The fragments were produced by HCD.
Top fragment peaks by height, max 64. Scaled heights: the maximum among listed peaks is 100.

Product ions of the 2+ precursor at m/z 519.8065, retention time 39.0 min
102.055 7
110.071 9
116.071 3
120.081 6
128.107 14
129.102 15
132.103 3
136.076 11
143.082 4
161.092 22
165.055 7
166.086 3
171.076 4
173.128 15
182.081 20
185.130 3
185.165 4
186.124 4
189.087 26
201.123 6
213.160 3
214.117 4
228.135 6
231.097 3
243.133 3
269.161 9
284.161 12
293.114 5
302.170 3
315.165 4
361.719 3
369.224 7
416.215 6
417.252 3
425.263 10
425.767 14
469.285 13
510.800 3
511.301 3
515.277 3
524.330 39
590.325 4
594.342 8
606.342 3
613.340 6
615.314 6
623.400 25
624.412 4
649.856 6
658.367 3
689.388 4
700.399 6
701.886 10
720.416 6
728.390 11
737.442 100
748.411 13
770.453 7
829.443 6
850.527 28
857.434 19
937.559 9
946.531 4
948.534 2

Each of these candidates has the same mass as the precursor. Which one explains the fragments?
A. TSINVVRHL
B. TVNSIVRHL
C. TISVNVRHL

A = TSINVVRHL. A count of matched b and y ions gives 16 for A, 10 for B and 11 for C.

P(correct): 99%
Annotated peaks: 110.07 is imm H, 132.10 is y1, 161.09 is a2, 171.08 is b2-H2O, 173.13 is int SI-CO, 186.12 is int NV-CO, 189.09 is b2, 201.12 is int SI, 214.12 is int NV, 228.14 is int IN, 269.16 is y2, 284.16 is b3-H2O, 302.17 is b3, 315.17 is int SIN, 369.22 is y6 2+, 416.22 is b4, 417.25 is y7-NH3 2+, 425.26 is y3, 425.77 is y7 2+, 469.29 is y8 2+, 510.80 is parent-H2O 2+, 511.30 is parent-H2O 2+ isotope, 515.28 is b5, 524.33 is y4, 623.40 is y5, 720.42 is y6-NH3, 737.44 is y6, 770.45 is b7, 850.53 is y7, 937.56 is y8